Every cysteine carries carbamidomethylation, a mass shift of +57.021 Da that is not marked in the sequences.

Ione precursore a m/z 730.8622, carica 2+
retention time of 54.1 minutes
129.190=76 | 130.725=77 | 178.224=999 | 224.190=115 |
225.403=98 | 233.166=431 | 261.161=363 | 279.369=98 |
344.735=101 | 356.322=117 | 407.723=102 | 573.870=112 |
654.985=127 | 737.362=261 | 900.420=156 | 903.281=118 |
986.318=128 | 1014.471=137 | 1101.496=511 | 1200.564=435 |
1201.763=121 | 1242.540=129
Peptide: IFVSNYGDNIYR (confidence 0.90)
Calculated monoisotopic mass: 1459.7096 Da; Precursor error: +0.2 ppm; Share of listed intensity explained: 48%; Bonds covered: 5 of 11; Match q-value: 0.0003; Protein match: Kinesin-like protein KIN-8B (PBANKA_0202700, A0A509AB64); Residues: 192-203; Species: Plasmodium berghei
Fragment ions:
mz,ion
1101.496,y9
1200.564,y10
233.166,a2
261.161,b2
737.362,y6
900.420,y7
1014.471,y8

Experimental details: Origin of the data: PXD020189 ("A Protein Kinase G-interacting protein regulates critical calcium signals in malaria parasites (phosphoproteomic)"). Source species: Plasmodium berghei ANKA. Conditions of this sample: strain: ANKA. Proteolysis was carried out with trypsin. Source instrument: Orbitrap Fusion Lumos.